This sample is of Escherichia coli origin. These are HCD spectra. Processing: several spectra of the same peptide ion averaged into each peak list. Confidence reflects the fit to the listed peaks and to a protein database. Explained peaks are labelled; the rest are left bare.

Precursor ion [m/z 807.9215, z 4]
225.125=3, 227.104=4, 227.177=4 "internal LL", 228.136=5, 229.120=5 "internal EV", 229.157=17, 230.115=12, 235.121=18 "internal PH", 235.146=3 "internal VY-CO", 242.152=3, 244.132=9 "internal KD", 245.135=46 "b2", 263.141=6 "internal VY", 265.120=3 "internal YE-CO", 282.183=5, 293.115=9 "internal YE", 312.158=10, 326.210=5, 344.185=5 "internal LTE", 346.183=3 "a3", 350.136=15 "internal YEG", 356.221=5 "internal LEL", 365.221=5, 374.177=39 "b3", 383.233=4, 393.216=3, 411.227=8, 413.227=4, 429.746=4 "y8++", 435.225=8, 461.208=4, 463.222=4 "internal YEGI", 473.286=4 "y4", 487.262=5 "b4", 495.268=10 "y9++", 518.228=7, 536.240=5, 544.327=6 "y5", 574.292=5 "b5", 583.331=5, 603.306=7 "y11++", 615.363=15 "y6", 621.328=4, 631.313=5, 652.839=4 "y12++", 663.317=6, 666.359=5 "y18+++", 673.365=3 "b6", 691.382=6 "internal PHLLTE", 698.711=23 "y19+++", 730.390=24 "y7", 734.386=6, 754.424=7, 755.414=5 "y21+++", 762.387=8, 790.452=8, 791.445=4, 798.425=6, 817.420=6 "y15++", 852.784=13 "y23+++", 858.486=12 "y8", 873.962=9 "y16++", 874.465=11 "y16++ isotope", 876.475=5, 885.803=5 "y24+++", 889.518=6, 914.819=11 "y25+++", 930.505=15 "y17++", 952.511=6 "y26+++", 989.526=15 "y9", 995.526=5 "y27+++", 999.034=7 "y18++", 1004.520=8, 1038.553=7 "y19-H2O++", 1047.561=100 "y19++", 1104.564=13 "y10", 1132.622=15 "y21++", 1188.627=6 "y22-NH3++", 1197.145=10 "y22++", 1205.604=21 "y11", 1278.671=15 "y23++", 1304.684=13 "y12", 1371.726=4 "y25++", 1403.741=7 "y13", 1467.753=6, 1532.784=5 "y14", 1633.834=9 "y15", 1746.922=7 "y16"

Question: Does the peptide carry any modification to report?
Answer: No modification to report.

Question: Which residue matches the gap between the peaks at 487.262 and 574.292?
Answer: A residue mass of 87.032, that of serine (S), matches the observed gap of 87.030.

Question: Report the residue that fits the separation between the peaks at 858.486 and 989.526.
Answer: A residue mass of 131.040, that of methionine (M), matches the observed gap of 131.040.

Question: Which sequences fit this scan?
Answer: MLELSVYEGIPHLLTEVVTDMKDAANALR, almost certain

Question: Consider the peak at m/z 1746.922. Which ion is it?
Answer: Assignment for m/z 1746.922: y16, i.e. the last 16 residues (LTEVVTDMKDAANALR), charge 1+.

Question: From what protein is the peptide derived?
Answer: DNA translocase FtsK (ftsK, P46889), residues 1026 to 1054.

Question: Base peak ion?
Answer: What appears at m/z 1047.561 is y19++, namely the last 19 residues (PHLLTEVVTDMKDAANALR), charge 2+.

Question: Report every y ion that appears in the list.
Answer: y4, y5, y6, y7, y8, y9, y10, y11, y12, y13, y14, y15, y16, y17, y18, y19, y21, y22, y23, y24, y25, y26 and y27.